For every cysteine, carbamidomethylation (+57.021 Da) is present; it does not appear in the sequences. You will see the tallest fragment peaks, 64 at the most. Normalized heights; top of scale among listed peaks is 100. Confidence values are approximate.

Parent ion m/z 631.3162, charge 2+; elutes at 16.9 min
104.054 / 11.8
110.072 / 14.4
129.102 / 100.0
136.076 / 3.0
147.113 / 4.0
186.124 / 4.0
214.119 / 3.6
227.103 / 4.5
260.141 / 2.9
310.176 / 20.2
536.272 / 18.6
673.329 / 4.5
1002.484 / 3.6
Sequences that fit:
  MKTDIHPEYK, 0.99
Bond coverage: 5 of 9 | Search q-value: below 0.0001 | Measured neutral mass: 1260.618 Da
What each peak is: 147.113 = y1, 310.176 = y2, 536.272 = y4, 673.329 = y5, 1002.484 = y8, 260.141 = b2, 129.102 = y1-H2O, 227.103 = internal PE, 104.054 = imm M, 110.072 = imm H, 136.076 = imm Y

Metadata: Sample from Microbacterium sp. LEw-1055. The sample: strain: Viu22. The proteins were cleaved with trypsin. Measured on Q Exactive HF.